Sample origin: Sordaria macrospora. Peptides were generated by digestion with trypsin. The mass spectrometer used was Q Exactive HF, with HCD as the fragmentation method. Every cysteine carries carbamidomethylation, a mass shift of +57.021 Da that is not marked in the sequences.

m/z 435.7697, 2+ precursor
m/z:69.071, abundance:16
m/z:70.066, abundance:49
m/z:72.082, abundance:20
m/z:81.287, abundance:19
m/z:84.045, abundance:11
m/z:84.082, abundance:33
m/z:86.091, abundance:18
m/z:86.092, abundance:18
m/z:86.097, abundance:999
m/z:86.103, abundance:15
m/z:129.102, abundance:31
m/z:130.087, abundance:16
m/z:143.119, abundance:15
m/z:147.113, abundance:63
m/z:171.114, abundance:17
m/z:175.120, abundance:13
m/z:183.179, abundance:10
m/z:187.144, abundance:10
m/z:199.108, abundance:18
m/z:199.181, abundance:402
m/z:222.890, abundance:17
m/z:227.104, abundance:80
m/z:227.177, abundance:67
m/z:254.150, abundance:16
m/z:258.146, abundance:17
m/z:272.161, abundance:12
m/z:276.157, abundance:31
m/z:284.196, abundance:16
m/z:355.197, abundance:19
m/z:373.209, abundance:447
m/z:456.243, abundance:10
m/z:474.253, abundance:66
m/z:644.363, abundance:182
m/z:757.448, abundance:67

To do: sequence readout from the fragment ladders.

For the precursor at m/z 435.7697 in charge state 2+, the neutral mass is 869.525 Da.

Reading from the C-terminal end, the y series starts at water plus a proton (19.018):
y1 147.113: +128.095 = K
y2 276.157: +129.044 = E
y3 373.209: +97.052 = P
y4 474.253: +101.044 = T
y6 644.363: +170.110 = a gap that may be A + V, or G + L/I (this step gives no order)
y7 757.448: +113.085 = L/I
Subtracting the last y ion from MH+: 113.08 = L/I

b series | from N-terminus | start H+ (1.007):
b2 227.177: +226.170 = tentatively L/I + L/I
b3 284.196: +57.019 = G

The complement of y 474.253 lies 113.09 from b 284.196: L/I

The matched peptide reads ILGLTPEK and has a calculated mass of 869.522 Da. The masses do not tell L from I, so that choice is not read from the ladders.

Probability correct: 0.99
Ion assignments: 70.066 imm. P, 84.045 imm. E-H2O, 84.082 imm. K-NH3, 86.097 imm. L/I, 129.102 y1-H2O, 130.087 y1-NH3, 143.119 int LG-CO, 147.113 y1, 171.114 int LG, 199.108 int TP, 199.181 a2, 227.104 int PE, 227.177 b2, 254.150 int GLT-H2O, 258.146 y2-H2O, 272.161 int GLT, 276.157 y2, 284.196 b3, 355.197 y3-H2O, 373.209 y3, 456.243 y4-H2O, 474.253 y4, 644.363 y6, 757.448 y7